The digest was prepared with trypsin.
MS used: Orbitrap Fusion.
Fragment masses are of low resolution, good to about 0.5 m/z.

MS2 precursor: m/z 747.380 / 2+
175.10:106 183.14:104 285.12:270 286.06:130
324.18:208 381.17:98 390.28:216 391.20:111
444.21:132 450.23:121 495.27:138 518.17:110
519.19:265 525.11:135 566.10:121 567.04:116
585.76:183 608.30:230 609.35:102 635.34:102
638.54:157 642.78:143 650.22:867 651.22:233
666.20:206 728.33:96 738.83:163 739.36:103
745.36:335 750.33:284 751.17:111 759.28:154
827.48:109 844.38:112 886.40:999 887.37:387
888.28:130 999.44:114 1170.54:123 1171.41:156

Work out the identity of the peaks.
175.10 = y1, 183.14 = a2, 285.12 = y2-H2O, 324.18 = b3, 381.17 = b4, 390.28 = y3, 495.27 = b5, 519.19 = y4, 585.76 = y10²⁺, 608.30 = b6, 609.35 = b6 M+1, 642.78 = y11²⁺, 650.22 = y5, 651.22 = y5 M+1, 728.33 = b7-NH3, 745.36 = b7, 827.48 = b8-NH3, 844.38 = b8, 886.40 = y7, 887.37 = y7 M+1, 999.44 = y8, 1170.54 = y10

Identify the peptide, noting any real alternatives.
[-17.0265]-QVLGNIHVMESQR (99%)